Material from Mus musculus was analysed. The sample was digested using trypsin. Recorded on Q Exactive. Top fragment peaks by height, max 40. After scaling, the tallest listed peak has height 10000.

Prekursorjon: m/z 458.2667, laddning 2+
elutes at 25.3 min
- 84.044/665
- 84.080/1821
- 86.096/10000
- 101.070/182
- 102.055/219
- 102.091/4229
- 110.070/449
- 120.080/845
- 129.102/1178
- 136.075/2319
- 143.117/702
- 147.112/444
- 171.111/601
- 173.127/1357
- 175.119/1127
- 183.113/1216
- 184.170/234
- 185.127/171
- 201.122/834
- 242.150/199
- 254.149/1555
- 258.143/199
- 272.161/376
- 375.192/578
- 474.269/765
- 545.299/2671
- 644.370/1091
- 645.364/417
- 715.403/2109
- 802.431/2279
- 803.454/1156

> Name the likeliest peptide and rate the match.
{"ISAVAVAER": "99%"}

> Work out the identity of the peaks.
[(175.119, "y1"), (375.192, "y3"), (474.269, "y4"), (545.299, "y5"), (644.370, "y6"), (715.403, "y7"), (802.431, "y8"), (201.122, "b2"), (272.161, "b3"), (183.113, "b2-18"), (254.149, "b3-18"), (173.127, "a2"), (143.117, "internal AV-28"), (171.111, "internal AV"), (242.150, "internal AVA"), (258.143, "internal SAV"), (84.044, "imm(E-18)"), (86.096, "imm(L/I)"), (102.055, "imm(E)")]

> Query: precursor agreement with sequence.
By calculation the m/z is 458.2665, which means an error of +0.3 ppm.

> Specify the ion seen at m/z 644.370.
That peak, m/z 644.370, is y6: the last 6 residues (VAVAER), charge 1+.

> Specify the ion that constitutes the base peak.
You are looking at imm(L/I) at m/z 86.096, which corresponds to the immonium ion of leucine or isoleucine.